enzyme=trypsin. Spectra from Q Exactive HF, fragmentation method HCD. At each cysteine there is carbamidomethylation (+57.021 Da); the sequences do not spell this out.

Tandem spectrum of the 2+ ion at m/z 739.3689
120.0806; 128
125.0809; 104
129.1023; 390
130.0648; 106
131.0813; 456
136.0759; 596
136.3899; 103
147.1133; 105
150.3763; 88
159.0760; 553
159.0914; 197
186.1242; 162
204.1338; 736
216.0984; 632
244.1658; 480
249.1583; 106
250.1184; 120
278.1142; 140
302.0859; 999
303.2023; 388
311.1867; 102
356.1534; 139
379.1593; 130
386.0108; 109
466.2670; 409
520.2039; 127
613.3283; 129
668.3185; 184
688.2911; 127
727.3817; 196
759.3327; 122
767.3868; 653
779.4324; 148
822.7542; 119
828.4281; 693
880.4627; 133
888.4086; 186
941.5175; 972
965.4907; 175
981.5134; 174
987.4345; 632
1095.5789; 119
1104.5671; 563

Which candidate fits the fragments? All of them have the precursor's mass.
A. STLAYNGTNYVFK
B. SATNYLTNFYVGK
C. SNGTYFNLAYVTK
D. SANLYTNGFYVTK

Answer: B (SATNYLTNFYVGK). Number of matched b and y ions: 2 for A, 10 for B, 1 for C and 3 for D.

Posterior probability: 0.99
Explained peaks: [(120.0806, "imm. F"), (129.1023, "y1-H2O"), (131.0813, "a2"), (136.0759, "imm. Y"), (147.1133, "y1"), (159.0760, "b2"), (186.1242, "y2-H2O"), (204.1338, "y2"), (216.0984, "TN internal"), (250.1184, "NY-CO internal"), (278.1142, "NY internal"), (303.2023, "y3"), (356.1534, "b4-H2O"), (379.1593, "TNY internal"), (466.2670, "y4"), (520.2039, "b5-NH3"), (613.3283, "y5"), (727.3817, "y6"), (828.4281, "y7"), (941.5175, "y8"), (1104.5671, "y9")]